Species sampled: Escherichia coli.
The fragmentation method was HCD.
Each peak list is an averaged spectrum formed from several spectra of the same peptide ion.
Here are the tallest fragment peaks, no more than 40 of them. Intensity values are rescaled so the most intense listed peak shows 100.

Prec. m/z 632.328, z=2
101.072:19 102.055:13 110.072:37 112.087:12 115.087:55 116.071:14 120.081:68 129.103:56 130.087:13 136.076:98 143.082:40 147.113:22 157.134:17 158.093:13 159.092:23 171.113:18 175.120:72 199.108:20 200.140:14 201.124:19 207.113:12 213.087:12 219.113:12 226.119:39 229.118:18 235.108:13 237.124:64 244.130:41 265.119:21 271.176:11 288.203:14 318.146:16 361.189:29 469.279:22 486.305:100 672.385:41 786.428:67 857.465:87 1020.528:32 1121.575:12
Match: AATYANWPTLR
Probability correct: 99%
PTMs: none; Theoretical neutral mass: 1262.6408 Da; Matched intensity: 71%; Protein: Formate hydrogenlyase subunit 5 (hycE, P16431); Residues whose order the peaks leave open: P8-T9
Ions assigned:
175.120: y1 +R
288.203: y2 +L
486.305: y4 +PT
672.385: y5 +W
786.428: y6 +N
857.465: y7 +A
1020.528: y8 +Y
1121.575: y9 +T
143.082: b2 +AA
244.130: b3 +T
158.093: y1-17
271.176: y2-17
469.279: y4-17
226.119: b3-18
115.087: a2
171.113: PT-28 internal
199.108: PT internal
207.113: YA-28 internal
235.108: YA internal
237.124: TY-28 internal
265.119: TY internal
112.087: imm. R-17
136.076: imm. Y
159.092: imm. W